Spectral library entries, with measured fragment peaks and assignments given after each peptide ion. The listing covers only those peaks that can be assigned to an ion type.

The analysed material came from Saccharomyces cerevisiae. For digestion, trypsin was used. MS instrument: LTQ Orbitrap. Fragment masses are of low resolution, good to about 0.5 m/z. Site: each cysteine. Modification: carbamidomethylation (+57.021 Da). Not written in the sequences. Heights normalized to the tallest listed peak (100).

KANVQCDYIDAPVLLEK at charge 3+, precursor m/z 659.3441
pic 276.18 intensité 5.4 [y2]
pic 349.92 intensité 9.4 [y6^2]
pic 413.31 intensité 13.4 [b4]
pic 490.39 intensité 21.7 [b8^2 or y9-18^2]
pic 499.44 intensité 11.4 [y9^2]
pic 546.69 intensité 39.7 [b9^2]
pic 580.89 intensité 4.0 [y10^2]
pic 604.23 intensité 28.1 [b10^2]
pic 639.93 intensité 74.2 [b11^2]
pic 698.40 intensité 64.0 [y6]
pic 699.47 intensité 9.0 [y6 M+1]
pic 737.96 intensité 4.6 [b13^2]
pic 769.38 intensité 19.0 [y7]
pic 770.45 intensité 4.6 [y7 M+1]
pic 794.47 intensité 7.2 [b14^2]
pic 816.26 intensité 13.1 [b7]
pic 841.86 intensité 4.9 [b15-18^2]
pic 851.07 intensité 35.9 [b15^2]
pic 866.47 intensité 8.4 [y8-18]
pic 884.49 intensité 100.0 [y8]
pic 885.52 intensité 23.4 [y8 M+1]
pic 915.60 intensité 14.8 [b16^2 or y16-18^2]
pic 979.39 intensité 32.4 [b8]
pic 980.33 intensité 9.3 [b8 M+1]
pic 997.56 intensité 12.3 [y9]
pic 1092.42 intensité 4.5 [b9]
Match probability: 0.99

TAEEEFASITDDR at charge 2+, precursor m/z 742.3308
pic 290.15 intensité 12.8 [y2]
pic 302.09 intensité 2.9 [b3]
pic 405.25 intensité 12.8 [y3]
pic 413.31 intensité 3.2 [b4-18]
pic 431.35 intensité 6.4 [b4]
pic 506.30 intensité 63.8 [y4]
pic 542.30 intensité 8.6 [b5-18]
pic 560.32 intensité 11.7 [b5]
pic 619.30 intensité 23.7 [y5]
pic 656.26 intensité 12.7 [y11^2]
pic 689.38 intensité 8.6 [y6-17 or b6-18]
pic 706.38 intensité 100.0 [y6]
pic 733.26 intensité 21.5 [precursor-18^2]
pic 760.37 intensité 22.0 [b7-18 or y7-17]
pic 777.46 intensité 50.3 [y7]
pic 847.30 intensité 6.0 [b8-18]
pic 865.26 intensité 8.4 [b8]
pic 906.53 intensité 3.3 [y8-18]
pic 924.50 intensité 50.6 [y8]
pic 978.49 intensité 9.8 [b9]
pic 1053.55 intensité 21.5 [y9]
pic 1079.43 intensité 6.4 [b10]
pic 1182.48 intensité 16.4 [y10]
pic 1311.70 intensité 5.8 [y11]
Match probability: 0.99

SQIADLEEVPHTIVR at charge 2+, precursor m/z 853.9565
pic 488.54 intensité 3.8 [y4]
pic 515.22 intensité 5.3 [b5]
pic 625.55 intensité 3.5 [y5]
pic 722.49 intensité 100.0 [y6]
pic 723.58 intensité 27.3 [y6 M+1]
pic 746.54 intensité 7.0 [y13^2]
pic 810.60 intensité 18.5 [y14^2]
pic 821.52 intensité 16.5 [y7]
pic 822.54 intensité 7.3 [y7 M+1]
pic 845.09 intensité 12.6 [precursor-18^2]
pic 886.51 intensité 5.7 [b8]
pic 950.71 intensité 19.1 [y8]
pic 951.85 intensité 7.1 [y8 M+1]
pic 967.46 intensité 5.1 [b9-18]
pic 985.47 intensité 17.0 [b9]
pic 986.64 intensité 3.0 [b9 M+1]
pic 1079.68 intensité 18.8 [y9]
pic 1080.74 intensité 7.1 [y9 M+1]
pic 1192.78 intensité 8.1 [y10]
pic 1193.77 intensité 6.9 [y10 M+1]
pic 1307.73 intensité 6.3 [y11]
pic 1308.76 intensité 3.9 [y11 M+1]
pic 1378.88 intensité 5.2 [y12]
pic 1532.97 intensité 4.4 [b14]
Match probability: 0.99